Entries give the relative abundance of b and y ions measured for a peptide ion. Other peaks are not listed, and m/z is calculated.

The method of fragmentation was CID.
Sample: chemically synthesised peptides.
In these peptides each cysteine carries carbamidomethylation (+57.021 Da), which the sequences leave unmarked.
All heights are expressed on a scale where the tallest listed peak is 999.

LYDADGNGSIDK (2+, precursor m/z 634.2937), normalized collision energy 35
262.140 100 = y2+
277.155 240 = b2+
317.164 20 = y6++
345.674 10 = y7++
375.224 50 = y3+
392.182 230 = b3+
438.707 30 = y9++
462.256 190 = y4+
463.219 130 = b4+
496.220 40 = y10++
519.277 160 = y5+
577.752 170 = y11++
578.246 310 = b5+
690.342 230 = y7+
749.310 40 = b7+
805.369 290 = y8+
806.332 150 = b8+
876.406 300 = y9+
893.364 20 = b9+
991.433 999 = y10+
1006.448 70 = b10+
1121.475 70 = b11+
1154.496 50 = y11+

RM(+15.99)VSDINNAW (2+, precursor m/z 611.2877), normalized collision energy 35
205.097 110 = y1+
276.134 50 = y2+
390.177 10 = y3+
403.212 40 = b3+
473.724 130 = b8++
490.244 20 = b4+
504.220 50 = y4+
509.243 999 = b9++
718.355 120 = b6+
819.363 20 = y7+
832.398 60 = b7+
946.441 90 = b8+
1017.478 360 = b9+

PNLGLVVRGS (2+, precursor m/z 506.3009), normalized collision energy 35
212.103 500 = b2+
319.172 150 = y3+
325.187 310 = b3+
382.208 80 = b4+
400.753 10 = y8++
418.241 440 = y4+
425.269 270 = b8++
453.780 110 = b9++
495.293 150 = b5+
517.309 639 = y5+
594.361 140 = b6+
630.393 300 = y6+
687.415 999 = y7+
693.429 70 = b7+
800.499 579 = y8+
914.542 140 = y9+

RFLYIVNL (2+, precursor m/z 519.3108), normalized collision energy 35
246.145 450 = y2+
345.213 290 = y3+
347.208 20 = b5++
396.742 290 = b6++
417.261 60 = b3+
453.763 569 = b7++
458.297 90 = y4+
580.324 120 = b4+
621.361 40 = y5+
693.408 699 = b5+
792.477 999 = b6+
906.520 250 = b7+

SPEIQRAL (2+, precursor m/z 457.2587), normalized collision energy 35
132.102 37 = y1+
185.092 300 = b2+
203.139 100 = y2+
244.153 50 = y4++
300.695 87 = y5++
314.135 437 = b3+
356.193 225 = b6++
359.240 462 = y3+
365.216 125 = y6++
391.711 549 = b7++
413.743 662 = y7++
427.219 587 = b4+
487.299 999 = y4+
555.277 150 = b5+
600.383 637 = y5+
711.378 300 = b6+
729.425 562 = y6+
782.416 100 = b7+
826.478 12 = y7+

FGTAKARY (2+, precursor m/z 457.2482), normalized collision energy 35
182.081 42 = y1+
205.097 166 = b2+
269.161 83 = y4++
288.661 166 = b6++
304.679 125 = y5++
306.145 208 = b3+
338.182 125 = y2+
355.203 749 = y6++
366.711 833 = b7++
377.182 83 = b4+
383.714 999 = y7++
409.219 708 = y3+
537.314 791 = y4+
608.352 666 = y5+
709.399 208 = y6+
766.421 125 = y7+

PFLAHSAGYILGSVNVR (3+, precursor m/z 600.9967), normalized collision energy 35
175.119 10 = y1+
245.128 10 = b2+
274.187 20 = y2+
358.213 20 = b3+
362.692 10 = b7++
372.722 120 = y7++
388.230 110 = y3+
391.203 20 = b8++
429.250 30 = b4+
472.735 260 = b9++
487.299 110 = y4+
510.795 20 = y9++
529.277 899 = b10++
539.306 20 = y10++
566.309 30 = b5+
574.331 240 = y5+
585.819 859 = b11++
614.330 110 = b12++
631.352 999 = y6+
657.846 70 = b13++
686.870 20 = y13++
707.380 70 = b14++
722.389 20 = y14++
724.378 30 = b7+
744.436 340 = y7+
764.401 270 = b15++
778.931 60 = y15++
781.399 30 = b8+
813.936 40 = b16++
852.465 10 = y16++
857.520 40 = y8+
944.462 160 = b9+
1057.547 220 = b10+

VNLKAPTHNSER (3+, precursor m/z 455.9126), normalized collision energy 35
175.119 50 = y1+
214.119 280 = b2+
228.152 20 = b4++
304.162 20 = y2+
312.197 10 = b6++
321.651 180 = y5++
327.203 70 = b3+
372.175 40 = y6++
391.194 140 = y3+
420.702 250 = y7++
431.251 150 = b8++
488.272 130 = b9++
505.237 410 = y4+
520.268 400 = y9++
526.335 40 = b5+
531.788 10 = b10++
576.810 999 = y10++
596.309 80 = b11++
633.831 430 = y11++
642.295 90 = y5+
724.435 70 = b7+
743.343 30 = y6+
840.396 160 = y7+
911.433 90 = y8+

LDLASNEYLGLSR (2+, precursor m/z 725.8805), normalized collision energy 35
229.118 30 = b2+
262.151 320 = y2+
342.202 150 = b3+
375.235 120 = y3+
413.239 120 = b4+
432.257 999 = y4+
500.271 60 = b5+
519.764 30 = y9++
545.341 559 = y5+
555.283 20 = y10++
611.825 500 = y11++
614.314 60 = b6+
669.338 30 = y12++
708.404 899 = y6+
743.357 130 = b7+
837.446 280 = y7+
906.420 160 = b8+
951.489 380 = y8+
1019.504 330 = b9+
1038.521 969 = y9+
1076.526 80 = b10+
1109.559 410 = y10+
1189.610 250 = b11+
1222.643 50 = y11+
1276.642 40 = b12+
1337.670 10 = y12+

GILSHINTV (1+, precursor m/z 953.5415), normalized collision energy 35
508.288 300 = b5+
583.320 160 = y5+
621.372 999 = b6+
670.352 210 = y6+
735.415 460 = b7+
783.436 180 = y7+
836.462 669 = b8+

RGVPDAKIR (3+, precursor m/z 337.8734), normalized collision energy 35
175.119 40 = y1+
208.653 20 = y3++
244.171 999 = y4++
288.203 160 = y2+
313.198 40 = b3+
416.298 30 = y3+
525.278 410 = b5+
596.315 10 = b6+